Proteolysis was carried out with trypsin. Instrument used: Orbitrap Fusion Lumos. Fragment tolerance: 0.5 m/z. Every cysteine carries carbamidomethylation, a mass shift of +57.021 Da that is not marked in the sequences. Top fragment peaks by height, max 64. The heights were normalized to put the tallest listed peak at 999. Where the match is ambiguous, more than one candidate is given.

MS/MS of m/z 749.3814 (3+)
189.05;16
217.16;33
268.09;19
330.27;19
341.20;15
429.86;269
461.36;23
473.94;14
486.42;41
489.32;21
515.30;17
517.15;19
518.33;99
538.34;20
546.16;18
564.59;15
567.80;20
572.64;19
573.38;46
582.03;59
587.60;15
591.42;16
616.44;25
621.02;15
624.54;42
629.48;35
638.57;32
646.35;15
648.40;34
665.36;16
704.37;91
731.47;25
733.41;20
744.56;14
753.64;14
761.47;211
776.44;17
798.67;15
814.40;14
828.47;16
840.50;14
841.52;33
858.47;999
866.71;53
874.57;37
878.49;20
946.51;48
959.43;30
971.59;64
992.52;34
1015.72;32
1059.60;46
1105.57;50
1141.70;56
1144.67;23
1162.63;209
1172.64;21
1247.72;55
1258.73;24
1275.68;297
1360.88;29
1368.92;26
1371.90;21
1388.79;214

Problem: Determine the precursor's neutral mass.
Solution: In daltons, 2245.122, from (m/z − 1.00728) × 3.

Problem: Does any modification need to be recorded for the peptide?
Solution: Negative.

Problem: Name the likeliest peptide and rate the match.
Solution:
  SELGQPEHNLGLLPGWGGTQR - 0.99

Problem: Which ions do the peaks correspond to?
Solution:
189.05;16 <?>
217.16;33 <b2+>
268.09;19 <?>
330.27;19 <b3+>
341.20;15 <?>
429.86;269 <y8++>
461.36;23 <y4+>
473.94;14 <?>
486.42;41 <y9++>
489.32;21 <?>
515.30;17 <b5+>
517.15;19 <?>
518.33;99 <y5+>
538.34;20 <?>
546.16;18 <?>
564.59;15 <?>
567.80;20 <?>
572.64;19 <?>
573.38;46 <?>
582.03;59 <b11++>
587.60;15 <?>
591.42;16 <?>
616.44;25 <?>
621.02;15 <?>
624.54;42 <?>
629.48;35 <b12-H2O++>
638.57;32 <b12++>
646.35;15 <?>
648.40;34 <?>
665.36;16 <?>
704.37;91 <y6+>
731.47;25 <?>
733.41;20 <?>
744.56;14 <?>
753.64;14 <?>
761.47;211 <y7+>
776.44;17 <?>
798.67;15 <?>
814.40;14 <?>
828.47;16 <?>
840.50;14 <?>
841.52;33 <y8-NH3+>
858.47;999 <y8+>
866.71;53 <y16++>
874.57;37 <?>
878.49;20 <b8+>
946.51;48 <?>
959.43;30 <?>
971.59;64 <y9+>
992.52;34 <b9+>
1015.72;32 <y19++>
1059.60;46 <?>
1105.57;50 <b10+>
1141.70;56 <y11+>
1144.67;23 <b11-H2O+>
1162.63;209 <b11+>
1172.64;21 <?>
1247.72;55 <?>
1258.73;24 <b12-NH3+>
1275.68;297 <b12+>
1360.88;29 <?>
1368.92;26 <y13+>
1371.90;21 <?>
1388.79;214 <b13+>

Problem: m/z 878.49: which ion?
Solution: Ion b8+ is the peak at m/z 878.49: the first 8 residues (SELGQPEH), charge 1+.

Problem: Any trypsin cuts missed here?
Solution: None were missed.

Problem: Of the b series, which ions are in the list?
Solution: b2, b3, b5, b8, b9, b10, b11, b12 and b13.

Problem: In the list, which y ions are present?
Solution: y4, y5, y6, y7, y8, y9, y11, y13, y16 and y19.